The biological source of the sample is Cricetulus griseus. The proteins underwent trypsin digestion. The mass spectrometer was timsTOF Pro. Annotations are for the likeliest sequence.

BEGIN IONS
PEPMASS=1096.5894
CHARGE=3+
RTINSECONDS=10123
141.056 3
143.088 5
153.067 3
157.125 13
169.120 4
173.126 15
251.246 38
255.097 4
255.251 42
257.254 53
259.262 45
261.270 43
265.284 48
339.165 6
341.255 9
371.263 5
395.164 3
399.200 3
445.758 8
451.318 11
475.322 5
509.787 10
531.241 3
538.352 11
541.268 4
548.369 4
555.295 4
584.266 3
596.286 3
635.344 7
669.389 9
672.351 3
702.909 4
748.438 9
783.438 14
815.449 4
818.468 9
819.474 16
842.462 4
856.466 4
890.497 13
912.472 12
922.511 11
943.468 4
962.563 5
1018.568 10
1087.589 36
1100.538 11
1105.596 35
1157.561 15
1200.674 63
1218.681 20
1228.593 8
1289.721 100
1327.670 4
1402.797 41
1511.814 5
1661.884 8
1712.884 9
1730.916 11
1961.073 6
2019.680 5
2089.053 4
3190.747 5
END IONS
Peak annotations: 451.318: y1 +K(+304.21) | 538.352: y2 +S | 669.389: y3 +M | 783.438: y4 +N | 912.472: y5 +E | 1100.538: y7 +GM | 1157.561: y8 +G | 1228.593: y9 +A | 1327.670: y10 +V | 943.468: y16++ | 475.322: b2 +(+304.21)-AV | 635.344: b3 +C(+57.02) | 748.438: b4 +L | 819.474: b5 +A | 890.497: b6 +A | 1018.568: b7 +Q | 1105.596: b8 +S | 1218.681: b9 +I | 1289.721: b10 +A | 1402.797: b11 +I | 1661.884: b14 +GDS | 1961.073: b17 +SIV | 1087.589: b8-H2O | 1200.674: b9-H2O | 1730.916: b15-H2O
Sequence: (+304.21)-AVC(+57.02)LAAQSIAIGDSSIVVAGGMENMSK(+304.21) [high]
Elemental formula: C127[13C]14H241N33[15N]4O45S3; Monoisotopic mass: 3286.7221 Da; Precursor error: +7.4 ppm; Intensity explained: 51%; Backbone bonds with an ion: 20 of 26; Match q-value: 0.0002; Measured neutral mass: 3286.746 Da; Residues whose order the peaks leave open: A1-V2, G12-S14, S15-V17, G21-M22